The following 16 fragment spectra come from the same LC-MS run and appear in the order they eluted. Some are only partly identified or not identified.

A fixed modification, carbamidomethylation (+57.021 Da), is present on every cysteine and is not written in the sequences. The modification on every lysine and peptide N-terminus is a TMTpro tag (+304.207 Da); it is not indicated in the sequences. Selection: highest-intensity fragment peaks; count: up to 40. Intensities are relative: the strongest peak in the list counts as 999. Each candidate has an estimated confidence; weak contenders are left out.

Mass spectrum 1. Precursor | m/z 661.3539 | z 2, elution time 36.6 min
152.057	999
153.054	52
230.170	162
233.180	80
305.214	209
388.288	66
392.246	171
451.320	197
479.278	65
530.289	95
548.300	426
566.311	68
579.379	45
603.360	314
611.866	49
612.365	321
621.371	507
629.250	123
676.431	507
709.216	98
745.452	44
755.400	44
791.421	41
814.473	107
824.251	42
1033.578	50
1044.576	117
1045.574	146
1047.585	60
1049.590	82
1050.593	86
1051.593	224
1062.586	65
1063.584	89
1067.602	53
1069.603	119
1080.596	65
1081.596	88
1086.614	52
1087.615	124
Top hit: SSS[+79.9663]PGAK
Match probability: 0.99
Other contenders: none
Peaks accounted for: 451.320 is y1+ +K; 579.379 is y3+ +GA; 676.431 is y4+ +P; 392.246 is b1+ +S; 479.278 is b2+ +S; 745.452 is y5-H3PO4+; 548.300 is b3-H3PO4+; 612.365 is precursor-H3PO4++; 305.214 is tag ion

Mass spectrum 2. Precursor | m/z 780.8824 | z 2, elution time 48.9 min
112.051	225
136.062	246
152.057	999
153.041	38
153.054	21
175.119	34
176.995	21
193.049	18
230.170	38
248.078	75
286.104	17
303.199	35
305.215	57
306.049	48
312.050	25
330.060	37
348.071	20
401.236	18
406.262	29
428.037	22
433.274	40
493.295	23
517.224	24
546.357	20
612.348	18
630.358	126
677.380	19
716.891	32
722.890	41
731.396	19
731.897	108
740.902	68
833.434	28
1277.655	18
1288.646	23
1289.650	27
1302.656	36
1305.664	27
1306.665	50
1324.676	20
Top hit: TSPSSS[+79.9663]PASLSR
Match probability: 0.80
Other contenders: TSPSS[+79.9663]SPASLSR - 0.10
These differ only in where the modification sits.
Peaks accounted for under the best match: 175.119 is y1+ +R; 630.358 is y6+; 406.262 is b1+ +T; 493.295 is b2+ +S; 677.380 is b4+ +PS; 612.348 is y6-H2O+; 833.434 is b6-H3PO4+; 731.897 is precursor-H3PO4++; 305.215 is tag ion

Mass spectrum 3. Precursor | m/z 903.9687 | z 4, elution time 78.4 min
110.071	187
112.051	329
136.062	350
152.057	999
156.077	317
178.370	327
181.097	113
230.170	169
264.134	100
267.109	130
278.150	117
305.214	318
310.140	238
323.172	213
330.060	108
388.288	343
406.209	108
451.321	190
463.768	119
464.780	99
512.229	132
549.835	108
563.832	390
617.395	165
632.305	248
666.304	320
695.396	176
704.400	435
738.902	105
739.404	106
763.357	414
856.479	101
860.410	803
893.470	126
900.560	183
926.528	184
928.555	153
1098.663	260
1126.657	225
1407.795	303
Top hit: RPTTPAPTPTT[+79.9663]PPQPPDPSKPPPGPMQH
Match probability: 0.80
Other contenders: RPTTPAPTPT[+79.9663]TPPQPPDPSKPPPGPMQH - 0.10
These differ only in where the modification sits.
Peaks accounted for under the best match: 156.077 is y1+ +H; 512.229 is y4+ +PMQ; 666.304 is y6+ +PG; 763.357 is y7+ +P; 860.410 is y8+ +P; 738.902 is y11++ +PSK; 893.470 is y14++ +PPD; 928.555 is b6+; 464.780 is b6++; 1126.657 is b8+ +PT; 563.832 is b8++; 267.109 is y2-NH3+; 1407.795 is b11-H3PO4+; 704.400 is b11-H3PO4++; 900.560 is a6+; 1098.663 is a8+; 310.140 is PPD internal; 323.172 is PPQ internal; 617.395 is PSK internal; 632.305 is PPQPPD internal; 926.528 is PPDPSK internal; 110.071 is Imm-H; 305.214 is tag ion; 739.404 is y11++ 13C

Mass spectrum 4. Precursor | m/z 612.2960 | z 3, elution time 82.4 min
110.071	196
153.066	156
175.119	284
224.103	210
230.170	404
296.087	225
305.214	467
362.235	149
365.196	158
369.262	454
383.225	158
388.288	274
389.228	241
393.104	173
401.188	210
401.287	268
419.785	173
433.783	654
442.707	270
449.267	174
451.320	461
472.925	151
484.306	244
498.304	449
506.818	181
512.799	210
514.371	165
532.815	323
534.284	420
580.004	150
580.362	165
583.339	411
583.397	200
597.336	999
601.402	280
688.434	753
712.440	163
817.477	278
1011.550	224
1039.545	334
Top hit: GGDTS[+79.9663]DTESSIIIR
Match probability: 0.55
Other contenders: GGDTSDT[+79.9663]ESSIIIR - 0.20; GGDT[+79.9663]SDTESSIIIR - 0.20
These differ only in where the modification sits.
Peaks accounted for under the best match: 175.119 is y1+ +R; 401.287 is y3+ +II; 514.371 is y4+ +I; 601.402 is y5+ +S; 688.434 is y6+ +S; 817.477 is y7+ +E; 362.235 is b1+ +G; 534.284 is b3+ +GD; 583.397 is y5-H2O+; 305.214 is tag ion

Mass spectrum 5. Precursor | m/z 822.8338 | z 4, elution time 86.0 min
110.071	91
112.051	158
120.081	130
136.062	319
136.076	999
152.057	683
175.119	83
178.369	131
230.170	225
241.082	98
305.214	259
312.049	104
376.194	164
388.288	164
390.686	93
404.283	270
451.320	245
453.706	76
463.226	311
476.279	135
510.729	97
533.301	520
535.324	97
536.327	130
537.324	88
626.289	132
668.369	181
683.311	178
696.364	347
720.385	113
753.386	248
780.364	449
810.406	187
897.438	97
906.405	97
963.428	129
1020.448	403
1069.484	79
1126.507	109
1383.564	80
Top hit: GGGGYGGSGDGYNGFGNDGGYGGGS[+79.9663]PGYSGGSR
Match probability: 0.99
Other contenders: none
Peaks accounted for: 175.119 is y1+ +R; 376.194 is y4+ +GGS; 463.226 is y5+ +S; 626.289 is y6+ +Y; 683.311 is y7+ +G; 780.364 is y8+ +P; 390.686 is y8++; 476.279 is b3+ +GGG; 533.301 is b4+ +G; 696.364 is b5+ +Y; 753.386 is b6+ +G; 810.406 is b7+ +G; 897.438 is b8+ +S; 1069.484 is b10+ +GD; 1126.507 is b11+ +G; 906.405 is y10-H3PO4+; 453.706 is y10-H3PO4++; 963.428 is y11-H3PO4+; 1020.448 is y12-H3PO4+; 510.729 is y12-H3PO4++; 668.369 is a5+; 120.081 is Imm-F; 136.076 is Imm-Y; 305.214 is tag ion

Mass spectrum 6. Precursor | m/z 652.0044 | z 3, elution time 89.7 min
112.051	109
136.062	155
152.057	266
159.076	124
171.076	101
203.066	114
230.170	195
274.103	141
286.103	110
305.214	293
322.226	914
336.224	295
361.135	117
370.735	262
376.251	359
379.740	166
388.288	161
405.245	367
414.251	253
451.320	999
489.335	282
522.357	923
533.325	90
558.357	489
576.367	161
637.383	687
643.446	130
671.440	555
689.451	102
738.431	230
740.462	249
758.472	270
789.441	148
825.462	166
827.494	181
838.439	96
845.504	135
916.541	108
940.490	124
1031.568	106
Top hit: ALS[+79.9663]LSSADSTDAK
Match probability: 0.55
Other contenders: ALSLS[+79.9663]SADSTDAK - 0.40
These differ only in where the modification sits.
Peaks accounted for under the best match: 451.320 is y1+ +K; 522.357 is y2+ +A; 637.383 is y3+ +D; 738.431 is y4+ +T; 825.462 is y5+ +S; 940.490 is y6+ +D; 376.251 is b1+ +A; 489.335 is b2+ +L; 558.357 is b3-H3PO4+; 671.440 is b4-H3PO4+; 758.472 is b5-H3PO4+; 838.439 is b5-H2O+; 845.504 is b6-H3PO4+; 916.541 is b7-H3PO4+; 1031.568 is b8-H3PO4+; 159.076 is SA internal; 203.066 is DS internal; 274.103 is SAD internal; 361.135 is SSAD internal; 305.214 is tag ion

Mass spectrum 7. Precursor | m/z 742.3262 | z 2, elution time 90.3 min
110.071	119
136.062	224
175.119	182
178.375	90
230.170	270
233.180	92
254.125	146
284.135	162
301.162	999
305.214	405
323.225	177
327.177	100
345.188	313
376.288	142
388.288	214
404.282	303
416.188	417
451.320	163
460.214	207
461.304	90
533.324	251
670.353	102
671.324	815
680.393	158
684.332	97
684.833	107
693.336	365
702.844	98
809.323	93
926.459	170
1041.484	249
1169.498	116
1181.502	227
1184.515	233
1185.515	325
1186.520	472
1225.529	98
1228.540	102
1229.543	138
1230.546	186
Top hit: VEFMDDTS[+79.9663]R
Match probability: 0.75
Other contenders: VEFMDDT[+79.9663]SR - 0.20
These differ only in where the modification sits.
Peaks accounted for under the best match: 175.119 is y1+ +R; 404.282 is b1+ +V; 533.324 is b2+ +E; 680.393 is b3+ +F; 926.459 is b5+ +MD; 1041.484 is b6+ +D; 345.188 is y3-H3PO4+; 460.214 is y4-H3PO4+; 376.288 is a1+; 693.336 is precursor-H3PO4++; 305.214 is tag ion

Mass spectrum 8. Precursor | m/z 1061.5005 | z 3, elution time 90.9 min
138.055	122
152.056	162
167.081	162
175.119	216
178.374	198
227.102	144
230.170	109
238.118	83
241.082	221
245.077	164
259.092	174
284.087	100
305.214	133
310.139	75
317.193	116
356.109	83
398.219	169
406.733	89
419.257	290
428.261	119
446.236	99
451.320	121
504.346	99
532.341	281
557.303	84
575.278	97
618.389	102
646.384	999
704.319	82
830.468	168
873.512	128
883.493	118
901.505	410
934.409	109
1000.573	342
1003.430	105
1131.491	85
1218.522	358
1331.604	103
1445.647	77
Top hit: NLNPSAVPSPETQNLSQS[+79.9663]TEEEEAAR
Match probability: 0.95
Other contenders: none
Peaks accounted for: 175.119 is y1+ +R; 317.193 is y3+ +AA; 446.236 is y4+ +E; 575.278 is y5+ +E; 704.319 is y6+ +E; 934.409 is y8+ +TE; 419.257 is b1+ +N; 532.341 is b2+ +L; 646.384 is b3+ +N; 830.468 is b5+ +PS; 901.505 is b6+ +A; 1000.573 is b7+ +V; 1003.430 is y9-H3PO4+; 1131.491 is y10-H3PO4+; 1218.522 is y11-H3PO4+; 1331.604 is y12-H3PO4+; 1445.647 is y13-H3PO4+; 883.493 is b6-H2O+; 504.346 is a2+; 618.389 is a3+; 873.512 is a6+; 227.102 is PE internal; 241.082 is EE-H2O internal; 259.092 is EE internal; 305.214 is tag ion

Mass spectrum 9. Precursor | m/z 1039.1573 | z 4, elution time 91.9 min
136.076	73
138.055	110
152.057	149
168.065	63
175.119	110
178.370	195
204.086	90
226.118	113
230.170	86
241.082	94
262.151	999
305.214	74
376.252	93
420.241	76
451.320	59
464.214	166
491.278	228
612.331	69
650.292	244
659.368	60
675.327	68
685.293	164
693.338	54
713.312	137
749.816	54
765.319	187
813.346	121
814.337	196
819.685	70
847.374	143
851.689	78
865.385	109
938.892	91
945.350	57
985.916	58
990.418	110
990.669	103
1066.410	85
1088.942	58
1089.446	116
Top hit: ADS[+79.9663]DGDLS[+79.9663]ENDDGAGDLRSGDEEFRGEDDLCDSR
Match probability: 0.35
Other contenders: ADS[+79.9663]DGDLSENDDGAGDLRS[+79.9663]GDEEFRGEDDLCDSR - 0.35; ADSDGDLS[+79.9663]ENDDGAGDLRS[+79.9663]GDEEFRGEDDLCDSR - 0.20
These differ only in where the modification sits.
Peaks accounted for under the best match: 175.119 is y1+ +R; 262.151 is y2+ +S; 650.292 is y5+ +LCD; 765.319 is y6+ +D; 1066.410 is y9+ +GED; 685.293 is y11++ +FR; 749.816 is y12++ +E; 814.337 is y13++ +E; 376.252 is b1+ +A; 491.278 is b2+ +D; 945.350 is b6+; 675.327 is b4-H3PO4+; 847.374 is b6-H3PO4+; 305.214 is tag ion

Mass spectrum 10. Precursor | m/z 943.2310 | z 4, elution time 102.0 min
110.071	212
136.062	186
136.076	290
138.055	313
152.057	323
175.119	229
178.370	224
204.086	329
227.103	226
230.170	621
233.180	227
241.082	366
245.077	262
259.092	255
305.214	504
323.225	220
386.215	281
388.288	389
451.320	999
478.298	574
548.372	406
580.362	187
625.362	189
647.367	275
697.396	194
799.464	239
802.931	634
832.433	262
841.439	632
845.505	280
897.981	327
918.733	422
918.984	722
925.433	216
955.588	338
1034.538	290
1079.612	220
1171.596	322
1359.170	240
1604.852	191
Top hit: SMKPPGGESSDLFGS[+79.9663]PEEGISSSKPNR
Match probability: 0.85
Other contenders: none
Peaks accounted for: 175.119 is y1+ +R; 386.215 is y3+ +PN; 1079.612 is y7+; 625.362 is y9++ +GI; 1604.852 is y12+ +PEE; 802.931 is y12++; 955.588 is b3+ +SMK; 478.298 is b3++; 841.439 is b11++; 897.981 is b12++ +L; 1359.170 is y24-H3PO4++; 832.433 is b11-H2O++; 1034.538 is b15-H3PO4++; 918.733 is precursor-H3PO4++++; 305.214 is tag ion; 918.984 is precursor-H3PO4++++ 13C

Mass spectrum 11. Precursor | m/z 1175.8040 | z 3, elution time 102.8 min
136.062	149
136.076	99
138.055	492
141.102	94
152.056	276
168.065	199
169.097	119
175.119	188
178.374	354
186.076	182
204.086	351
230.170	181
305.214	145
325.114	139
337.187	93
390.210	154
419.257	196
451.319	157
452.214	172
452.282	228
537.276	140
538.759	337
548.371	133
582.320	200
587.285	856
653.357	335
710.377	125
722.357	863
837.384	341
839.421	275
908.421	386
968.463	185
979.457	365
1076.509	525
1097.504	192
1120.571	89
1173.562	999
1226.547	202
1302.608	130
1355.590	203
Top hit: NYAGEEEEEGS[+79.9663]GSS[+79.9663]EGFEPPAADGQFSGAR
Match probability: 0.35
Other contenders: NYAGEEEEEGSGS[+79.9663]S[+79.9663]EGFEPPAADGQFSGAR - 0.35; NYAGEEEEEGS[+79.9663]GS[+79.9663]SEGFEPPAADGQFSGAR - 0.30
These differ only in where the modification sits.
Peaks accounted for under the best match: 175.119 is y1+ +R; 390.210 is y4+ +SGA; 537.276 is y5+ +F; 722.357 is y7+ +GQ; 837.384 is y8+ +D; 908.421 is y9+ +A; 979.457 is y10+ +A; 1076.509 is y11+ +P; 538.759 is y11++; 1173.562 is y12+ +P; 587.285 is y12++; 1302.608 is y13+ +E; 419.257 is b1+ +N; 582.320 is b2+ +Y; 653.357 is b3+ +A; 710.377 is b4+ +G; 839.421 is b5+ +E; 968.463 is b6+ +E; 1097.504 is b7+ +E; 1226.547 is b8+ +E; 1355.590 is b9+ +E; 141.102 is PA-CO internal; 169.097 is PA internal; 337.187 is PPAA internal; 452.214 is PPAAD internal; 136.076 is Imm-Y; 305.214 is tag ion

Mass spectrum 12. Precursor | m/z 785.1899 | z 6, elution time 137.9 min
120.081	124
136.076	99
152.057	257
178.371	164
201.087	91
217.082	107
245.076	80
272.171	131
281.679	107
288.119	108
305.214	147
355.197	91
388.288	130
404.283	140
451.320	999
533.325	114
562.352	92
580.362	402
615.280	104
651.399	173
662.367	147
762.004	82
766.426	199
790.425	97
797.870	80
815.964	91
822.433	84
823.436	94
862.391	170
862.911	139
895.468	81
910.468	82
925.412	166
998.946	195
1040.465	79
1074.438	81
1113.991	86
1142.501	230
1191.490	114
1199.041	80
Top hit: LEDQM[+15.9949]QEDREEGS[+79.9663]FTEGLSEASLPSGLMEGSAEDAEK
Match probability: 0.90
Other contenders: none
Peaks accounted for: 451.320 is y1+ +K; 580.362 is y2+ +E; 651.399 is y3+ +A; 766.426 is y4+ +D; 895.468 is y5+ +E; 862.911 is y14++; 662.367 is b3+ +LED; 790.425 is b4+ +Q; 797.870 is b10++; 862.391 is b11++ +E; 1191.490 is b17++; 562.352 is y2-H2O+; 281.679 is y2-H2O++; 925.412 is b13-H3PO4++; 998.946 is b14-H3PO4++; 1113.991 is b16-H3PO4++; 1142.501 is b17-H3PO4++; 1199.041 is b18-H3PO4++; 201.087 is EA internal; 217.082 is SE internal; 245.076 is ED internal; 288.119 is TEG internal; 355.197 is LPSG internal; 615.280 is PSGLME internal; 120.081 is Imm-F; 305.214 is tag ion

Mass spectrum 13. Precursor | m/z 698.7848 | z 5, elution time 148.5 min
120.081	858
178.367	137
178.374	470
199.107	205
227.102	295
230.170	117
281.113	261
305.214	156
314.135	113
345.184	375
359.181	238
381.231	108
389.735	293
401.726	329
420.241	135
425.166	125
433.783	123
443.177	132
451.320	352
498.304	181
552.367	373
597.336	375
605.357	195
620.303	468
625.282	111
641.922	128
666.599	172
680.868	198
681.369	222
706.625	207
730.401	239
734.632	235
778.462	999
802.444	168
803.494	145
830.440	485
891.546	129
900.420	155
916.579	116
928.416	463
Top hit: DMS[+79.9663]PLPESEVTLGKDVVILPETK
Match probability: 0.90
Other contenders: none
Peaks accounted for: 451.320 is y1+ +K; 552.367 is y2+ +T; 778.462 is y4+ +PE; 389.735 is y4++; 891.546 is y5+ +L; 420.241 is b1+ +D; 928.416 is b5+; 620.303 is b3-H3PO4+; 830.440 is b5-H3PO4+; 900.420 is a5+; 314.135 is PES internal; 443.177 is PESE internal; 605.357 is GKD internal; 305.214 is tag ion

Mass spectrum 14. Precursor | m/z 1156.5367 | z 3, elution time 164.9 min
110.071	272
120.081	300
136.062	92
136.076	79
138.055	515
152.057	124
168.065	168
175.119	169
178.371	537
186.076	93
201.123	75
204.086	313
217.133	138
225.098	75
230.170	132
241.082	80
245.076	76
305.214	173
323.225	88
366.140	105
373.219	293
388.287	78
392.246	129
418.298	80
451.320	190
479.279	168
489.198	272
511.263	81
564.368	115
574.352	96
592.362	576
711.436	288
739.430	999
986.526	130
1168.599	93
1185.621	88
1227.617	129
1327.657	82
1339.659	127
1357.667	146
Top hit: SSLFPFEDAFLDDSHGDQALSSGLSS[+79.9663]PTR
Match probability: 0.55
Other contenders: SSLFPFEDAFLDDSHGDQALSS[+79.9663]GLSSPTR - 0.10; SSLFPFEDAFLDDSHGDQALS[+79.9663]SGLSSPTR - 0.10; SSLFPFEDAFLDDSHGDQALSSGLS[+79.9663]SPTR - 0.10
These differ only in where the modification sits.
Peaks accounted for under the best match: 175.119 is y1+ +R; 373.219 is y3+ +PT; 392.246 is b1+ +S; 479.279 is b2+ +S; 592.362 is b3+ +L; 739.430 is b4+ +F; 1227.617 is b8+; 986.526 is y10-H3PO4+; 1185.621 is y12-H3PO4+; 1357.667 is y14-H3PO4+; 574.352 is b3-H2O+; 564.368 is a3+; 711.436 is a4+; 201.123 is SL internal; 225.098 is SH internal; 245.076 is ED internal; 489.198 is PFED internal; 110.071 is Imm-H; 120.081 is Imm-F; 305.214 is tag ion

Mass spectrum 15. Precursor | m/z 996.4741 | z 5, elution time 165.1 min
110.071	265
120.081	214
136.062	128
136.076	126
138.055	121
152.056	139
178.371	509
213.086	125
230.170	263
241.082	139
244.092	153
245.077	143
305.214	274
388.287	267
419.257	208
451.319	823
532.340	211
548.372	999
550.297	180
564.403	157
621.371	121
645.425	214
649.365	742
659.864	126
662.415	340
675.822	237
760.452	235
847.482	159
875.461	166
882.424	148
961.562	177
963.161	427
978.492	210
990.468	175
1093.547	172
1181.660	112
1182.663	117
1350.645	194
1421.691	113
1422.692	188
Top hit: MNVPETMNEVLDMS[+79.9663]DDEGEDAITGDTDKYLGPQDLK
Match probability: 0.25
Other contenders: MNVPETMNEVLDMSDDEGEDAIT[+79.9663]GDTDKYLGPQDLK - 0.10; MNVPETMNEVLDMSDDEGEDAITGDT[+79.9663]DKYLGPQDLK - 0.10; MNVPETMNEVLDMSDDEGEDAITGDTDKY[+79.9663]LGPQDLK - 0.10
These differ only in where the modification sits.
Peaks accounted for under the best match: 451.319 is y1+ +K; 564.403 is y2+ +L; 961.562 is y6+; 550.297 is b2+ +MN; 649.365 is b3+ +V; 875.461 is b5+ +PE; 1350.645 is b9+; 621.371 is a3+; 136.076 is Imm-Y; 305.214 is tag ion

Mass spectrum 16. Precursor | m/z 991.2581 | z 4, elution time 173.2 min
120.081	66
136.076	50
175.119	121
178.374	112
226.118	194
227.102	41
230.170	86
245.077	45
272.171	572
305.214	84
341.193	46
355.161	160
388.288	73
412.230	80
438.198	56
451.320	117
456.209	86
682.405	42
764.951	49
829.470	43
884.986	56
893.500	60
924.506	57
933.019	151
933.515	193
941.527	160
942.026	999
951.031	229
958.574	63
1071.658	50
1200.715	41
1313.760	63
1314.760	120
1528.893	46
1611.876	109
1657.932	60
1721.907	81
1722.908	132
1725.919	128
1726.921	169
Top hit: TLELNQHSRFIIGSVS[+79.9663]EDNSEDEISNLVK
Match probability: 0.25
Other contenders: TLQT[+79.9663]LEIDLDSMKNQNINLENSLGDVEAR - 0.20; T[+79.9663]LQTLEIDLDSMKNQNINLENSLGDVEAR - 0.05
Peaks accounted for under the best match: 451.320 is y1+ +K; 951.031 is b14++; 942.026 is b14-H2O++; 120.081 is Imm-F; 305.214 is tag ion

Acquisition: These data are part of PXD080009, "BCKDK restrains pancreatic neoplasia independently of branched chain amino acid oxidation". Sample from Mus musculus. Digestion enzyme: trypsin. Note that the data were acquired on Orbitrap Fusion Lumos with HCD fragmentation.